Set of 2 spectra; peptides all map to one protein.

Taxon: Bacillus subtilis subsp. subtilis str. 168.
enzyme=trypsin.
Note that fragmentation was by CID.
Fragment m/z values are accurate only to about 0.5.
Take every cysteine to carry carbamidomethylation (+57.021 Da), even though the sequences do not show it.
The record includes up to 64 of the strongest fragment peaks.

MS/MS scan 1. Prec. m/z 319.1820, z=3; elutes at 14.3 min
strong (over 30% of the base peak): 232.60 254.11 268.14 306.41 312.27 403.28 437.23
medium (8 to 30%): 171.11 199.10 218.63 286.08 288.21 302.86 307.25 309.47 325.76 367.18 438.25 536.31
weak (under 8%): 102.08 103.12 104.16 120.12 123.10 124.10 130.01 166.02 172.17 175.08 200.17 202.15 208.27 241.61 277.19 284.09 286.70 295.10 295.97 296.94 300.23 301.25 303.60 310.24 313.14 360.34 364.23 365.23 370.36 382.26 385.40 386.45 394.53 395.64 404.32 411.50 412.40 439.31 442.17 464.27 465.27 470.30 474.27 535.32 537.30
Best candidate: ERVPADIR
Probability: 99%
Close rivals: -
Fragment assignments: y1 (175.08), y2 (288.21), y3 (403.28), y4 (474.27), b4²⁺ (241.61), b3-H2O (367.18), b4-H2O²⁺ (232.60), b5-NH3 (536.31), b6-H2O²⁺ (325.76), a1 (102.08), b2-H2O or b5-H2O²⁺ (268.14), b2 or y5²⁺ (286.08), y3 isotope (404.32), b5-NH3 isotope (537.30)

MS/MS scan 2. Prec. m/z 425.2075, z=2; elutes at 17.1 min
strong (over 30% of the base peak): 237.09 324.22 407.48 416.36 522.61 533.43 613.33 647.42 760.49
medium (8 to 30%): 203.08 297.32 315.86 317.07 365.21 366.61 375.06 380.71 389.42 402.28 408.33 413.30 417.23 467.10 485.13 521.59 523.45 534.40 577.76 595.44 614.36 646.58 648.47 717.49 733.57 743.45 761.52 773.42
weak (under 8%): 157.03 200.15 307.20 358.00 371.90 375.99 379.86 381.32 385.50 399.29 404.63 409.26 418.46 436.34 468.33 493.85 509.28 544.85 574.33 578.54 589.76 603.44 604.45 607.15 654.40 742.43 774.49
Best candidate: SDNPAKFA
Probability: 99%
Close rivals: -
Fragment assignments: y2 (237.09), y3 (365.21), y4 (436.34), y5 (533.43), y6 (647.42), y6²⁺ (324.22), b2 (203.08), b3 (317.07), b5 (485.13), b6 (613.33), b7 (760.49), b7²⁺ (380.71), b5-H2O (467.10), b7-H2O (742.43), precursor-H2O²⁺ (416.36), y5 isotope (534.40), b6 isotope (614.36), y6 isotope (648.47), b7 isotope (761.52)

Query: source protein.
Pyridoxal 5'-phosphate synthase subunit PdxS (pdxS, P37527).

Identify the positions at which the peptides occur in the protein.
ERVPADIR (46-53), SDNPAKFA (241-248).

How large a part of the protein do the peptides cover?
5%, that is 16 of 294 residues.